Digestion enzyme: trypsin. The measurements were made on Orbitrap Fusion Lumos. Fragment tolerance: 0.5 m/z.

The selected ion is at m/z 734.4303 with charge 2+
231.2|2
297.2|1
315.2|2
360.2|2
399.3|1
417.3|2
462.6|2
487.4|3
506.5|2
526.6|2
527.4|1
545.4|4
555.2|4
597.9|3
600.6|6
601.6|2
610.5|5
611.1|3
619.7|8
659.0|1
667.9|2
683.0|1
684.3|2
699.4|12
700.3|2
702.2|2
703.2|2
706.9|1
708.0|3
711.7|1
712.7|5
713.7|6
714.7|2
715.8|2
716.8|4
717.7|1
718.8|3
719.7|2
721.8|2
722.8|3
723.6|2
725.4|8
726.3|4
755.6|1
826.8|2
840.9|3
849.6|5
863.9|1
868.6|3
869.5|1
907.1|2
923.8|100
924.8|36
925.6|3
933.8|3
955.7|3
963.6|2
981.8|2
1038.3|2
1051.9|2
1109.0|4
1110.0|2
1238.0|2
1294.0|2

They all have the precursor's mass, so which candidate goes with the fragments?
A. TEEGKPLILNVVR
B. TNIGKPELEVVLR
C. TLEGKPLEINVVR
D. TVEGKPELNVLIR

A. Compare the matched b and y ions: 22 for A, 3 for B, 7 for C and 2 for D.

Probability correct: 99%
Identified fragments:
* 923.8 = y(8)
* 924.8 = y(8) iso1
* 619.7 = y(11)^2
* 600.6 = y(5)
* 713.7 = y(6)
* 1109.0 = y(10)
* 555.2 = y(10)^2
* 545.4 = b(5)
* 868.6 = b(8)
* 487.4 = y(4)
* 684.3 = y(12)^2
* 417.3 = b(4)
* 360.2 = b(3)
* 826.8 = y(7)
* 1238.0 = y(11)
* 601.6 = y(5) iso1
* 714.7 = y(6) iso1
* 1110.0 = y(10) iso1
* 869.5 = b(8) iso1